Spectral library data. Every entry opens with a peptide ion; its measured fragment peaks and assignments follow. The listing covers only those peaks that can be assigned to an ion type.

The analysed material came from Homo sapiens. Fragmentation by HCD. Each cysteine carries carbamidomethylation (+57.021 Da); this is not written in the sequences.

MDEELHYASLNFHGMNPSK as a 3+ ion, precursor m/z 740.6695
pic 110.072 intensité 1000 [H immonium]
pic 120.081 intensité 514 [F immonium]
pic 129.103 intensité 416 [y1-H2O]
pic 130.087 intensité 320 [y1-NH3]
pic 136.076 intensité 303 [Y immonium]
pic 147.113 intensité 381 [y1]
pic 201.123 intensité 108 [int SL]
pic 219.080 intensité 102 [a2]
pic 234.145 intensité 180 [y2]
pic 245.077 intensité 101 [int DE]
pic 247.075 intensité 483 [b2]
pic 251.151 intensité 348 [int LH]
pic 273.135 intensité 198 [int HY-CO]
pic 301.129 intensité 294 [int HY]
pic 313.187 intensité 119 [y3-H2O]
pic 331.198 intensité 664 [y3]
pic 374.120 intensité 108 [int DEE]
pic 376.117 intensité 309 [b3]
pic 380.195 intensité 84 [int ELH]
pic 385.686 intensité 573 [y7++]
pic 440.172 intensité 220 [int HGMN]
pic 445.241 intensité 108 [y4]
pic 505.160 intensité 293 [b4]
pic 516.243 intensité 86 [y9++]
pic 616.300 intensité 88 [y11++]
pic 616.798 intensité 88 [y11++ isotope]
pic 633.303 intensité 958 [y6]
pic 696.992 intensité 94 [y18+++]
pic 733.354 intensité 396 [y13++]
pic 734.998 intensité 300 [p-NH3+++]
pic 755.308 intensité 346 [b6]
pic 770.358 intensité 450 [y7]
pic 801.880 intensité 323 [y14++]
pic 822.867 intensité 218 [b14++]
pic 917.435 intensité 236 [y8]
pic 945.405 intensité 348 [b16++]
pic 989.411 intensité 96 [b8]
pic 990.409 intensité 118 [b8 isotope]
pic 1028.444 intensité 86 [b18-H2O++]
pic 1031.480 intensité 117 [y9]
pic 1058.446 intensité 84 [b9-H2O]
pic 1076.447 intensité 92 [b9]
pic 1302.626 intensité 266 [y12]
pic 1465.709 intensité 103 [y13]
Conf.: 99%

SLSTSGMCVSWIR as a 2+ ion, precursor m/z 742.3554
pic 104.053 intensité 51 [M immonium]
pic 133.043 intensité 91 [C(cam) immonium]
pic 159.092 intensité 308 [W immonium]
pic 159.112 intensité 90 [int VS-CO]
pic 161.092 intensité 76 [int ST-CO]
pic 171.076 intensité 139 [int ST-H2O]
pic 173.128 intensité 1000 [a2]
pic 175.119 intensité 238 [y1]
pic 187.108 intensité 54 [int VS]
pic 189.087 intensité 96 [int ST]
pic 201.123 intensité 519 [b2]
pic 270.145 intensité 166 [b3-H2O]
pic 288.156 intensité 117 [b3]
pic 288.203 intensité 94 [y2]
pic 371.193 intensité 96 [b4-H2O]
pic 474.283 intensité 120 [y3]
pic 561.315 intensité 322 [y4]
pic 660.383 intensité 165 [y5]
pic 820.413 intensité 412 [y6]
pic 923.401 intensité 50 [b9]
pic 951.455 intensité 174 [y7]
pic 1008.476 intensité 483 [y8]
pic 1095.507 intensité 469 [y9]
pic 1196.557 intensité 210 [y10]
pic 1283.589 intensité 382 [y11]
Conf.: 99%

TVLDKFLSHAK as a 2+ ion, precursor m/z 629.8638
pic 110.072 intensité 83 [H immonium]
pic 120.081 intensité 136 [F immonium]
pic 129.103 intensité 264 [y1-H2O]
pic 147.113 intensité 104 [y1]
pic 173.129 intensité 1000 [a2]
pic 201.124 intensité 692 [b2]
pic 218.150 intensité 154 [y2]
pic 244.130 intensité 84 [int DK]
pic 314.208 intensité 59 [b3]
pic 355.209 intensité 131 [y3]
pic 415.749 intensité 105 [y7++]
pic 429.235 intensité 74 [b4]
pic 442.243 intensité 239 [y4]
pic 473.264 intensité 78 [y8++]
pic 520.801 intensité 57 [y9-H2O++]
pic 521.295 intensité 147 [b9++]
pic 529.805 intensité 490 [y9++]
pic 555.327 intensité 173 [y5]
pic 620.856 intensité 158 [p-H2O++]
pic 684.383 intensité 61 [y6-H2O]
pic 702.394 intensité 385 [y6]
pic 813.463 intensité 56 [y7-NH3]
pic 830.492 intensité 251 [y7]
pic 904.510 intensité 54 [b8]
pic 945.516 intensité 384 [y8]
pic 1041.579 intensité 82 [b9]
pic 1058.601 intensité 510 [y9]
pic 1112.620 intensité 79 [b10]
Conf.: 99%

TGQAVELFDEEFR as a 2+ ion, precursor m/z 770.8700
pic 120.081 intensité 85 [F immonium]
pic 159.076 intensité 83 [b2]
pic 175.119 intensité 88 [y1]
pic 257.125 intensité 50 [int GQA]
pic 287.135 intensité 366 [b3]
pic 322.188 intensité 57 [y2]
pic 340.162 intensité 49 [b4-H2O]
pic 341.143 intensité 63 [b4-NH3]
pic 358.170 intensité 396 [b4]
pic 457.242 intensité 89 [b5]
pic 580.269 intensité 202 [y4]
pic 695.299 intensité 201 [y5]
pic 842.368 intensité 477 [y6]
pic 955.451 intensité 376 [y7]
pic 1084.488 intensité 1000 [y8]
pic 1183.566 intensité 505 [y9]
pic 1254.586 intensité 451 [y10]
Conf.: 99%